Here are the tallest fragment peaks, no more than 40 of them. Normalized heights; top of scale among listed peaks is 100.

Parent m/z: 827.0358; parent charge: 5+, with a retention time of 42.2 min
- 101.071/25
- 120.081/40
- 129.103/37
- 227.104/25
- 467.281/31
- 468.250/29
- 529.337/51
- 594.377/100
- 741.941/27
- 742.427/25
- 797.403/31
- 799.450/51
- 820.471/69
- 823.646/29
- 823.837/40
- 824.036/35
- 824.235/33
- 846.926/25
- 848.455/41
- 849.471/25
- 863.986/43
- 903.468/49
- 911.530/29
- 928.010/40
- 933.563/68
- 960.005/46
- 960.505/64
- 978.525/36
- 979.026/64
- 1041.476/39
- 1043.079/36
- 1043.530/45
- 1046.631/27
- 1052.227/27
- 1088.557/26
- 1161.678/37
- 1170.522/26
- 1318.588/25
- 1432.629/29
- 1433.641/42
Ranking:
1. LQEHQVLMEDVQKGGLLQETEQDLLDKFSLHPLATK, probability 0.90
Modified residues: none
Chemical formula: C182H296N48O59S
Cleavages seen: 9 of 35
Protein: 2Fe-2S ferredoxin-type iron-sulfur binding domain protein (DEACI_1302, A0A8S0WPD4)
Species: Acididesulfobacillus acetoxydans
Stretches of unproven order: L1-L7, M8-G15, Q18-E19, E21-Q22, L24-H31, P32-K36
Fragment assignments:
* 529.337 = y5
* 741.941 = y13++
* 799.450 = y14++
* 928.010 = y16++
* 978.525 = y17++
* 848.455 = b7
* 846.926 = b15++
* 903.468 = b16++
* 960.005 = b17++
* 1088.557 = b19++
* 129.103 = y1-H2O
* 849.471 = y8-NH3
* 823.646 = precursor-NH3^5
* 101.071 = Q immonium
* 120.081 = F immonium
* 960.505 = b17++ isotope
* 979.026 = y17++ isotope
Apparently also in the isolation window: RGPIGIPELIDFEDESLETYGK, 3+, precursor 826.76. Ions: y4 468.250, b6 594.377, y7 797.403, b8 820.471, y9 1041.476, b10 1046.631, y10 1170.522

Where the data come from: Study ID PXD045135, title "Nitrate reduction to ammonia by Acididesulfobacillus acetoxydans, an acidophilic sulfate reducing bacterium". This sample is of Acididesulfobacillus acetoxydans origin. For digestion, trypsin was used. The instrument was Orbitrap Exploris 480, and the fragmentation method was HCD.